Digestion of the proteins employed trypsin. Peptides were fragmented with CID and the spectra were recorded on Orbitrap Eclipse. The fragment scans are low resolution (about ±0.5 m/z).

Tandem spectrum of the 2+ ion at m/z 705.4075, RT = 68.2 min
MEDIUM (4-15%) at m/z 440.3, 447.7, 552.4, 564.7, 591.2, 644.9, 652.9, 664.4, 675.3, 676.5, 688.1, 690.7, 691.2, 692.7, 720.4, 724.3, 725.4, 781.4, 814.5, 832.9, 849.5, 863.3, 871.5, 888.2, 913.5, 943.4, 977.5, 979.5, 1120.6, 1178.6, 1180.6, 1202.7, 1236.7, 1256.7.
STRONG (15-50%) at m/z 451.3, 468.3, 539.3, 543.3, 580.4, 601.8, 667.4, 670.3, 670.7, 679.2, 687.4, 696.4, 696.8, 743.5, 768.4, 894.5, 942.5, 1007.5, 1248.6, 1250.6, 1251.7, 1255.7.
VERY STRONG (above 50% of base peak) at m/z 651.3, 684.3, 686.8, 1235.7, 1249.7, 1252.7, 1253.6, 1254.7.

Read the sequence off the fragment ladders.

Precursor m/z 705.4075, charge 2+, neutral mass 1408.800 Da.

With water plus a proton (19.018) as the starting point, the y ladder from the C-terminus reads:
y 743.5: +724.5 = a stretch of undetermined residues
y 871.5: +128.0 = Q
y 942.5: +71.0 = A
Last y -> MH+ (whole peptide): 467.3 = Y with the terminal +304.21

We read the b series from the N-terminus, starting from a proton (1.007):
b1 468.3: +467.3 = Y with the terminal +304.21
b2 539.3: +71.0 = A
b3 667.4: +128.1 = Q
b4 724.3: +56.9 = G
b5 781.4: +57.1 = G
b6 894.5: +113.1 = L/I
b7 1007.5: +113.0 = L/I
b8 1120.6: +113.1 = L/I
b9 1235.7: +115.1 = D
Delta (MH+ - H2O - last b): 156.1 = R

Match: [TMTpro]-YAQGGLLLDR, calculated mass 1408.800 Da. Note that the steps do not separate L from I.

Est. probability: 0.99
Assignments: 440.3 (a1), 468.3 (b1), 539.3 (b2), 667.4 (b3), 696.4 (precursor-H2O++), 724.3 (b4), 743.5 (y7), 781.4 (b5), 871.5 (y8), 894.5 (b6), 942.5 (y9), 943.4 (y9 iso1), 979.5 (a7), 1007.5 (b7), 1120.6 (b8), 1235.7 (b9), 1236.7 (b9 iso1)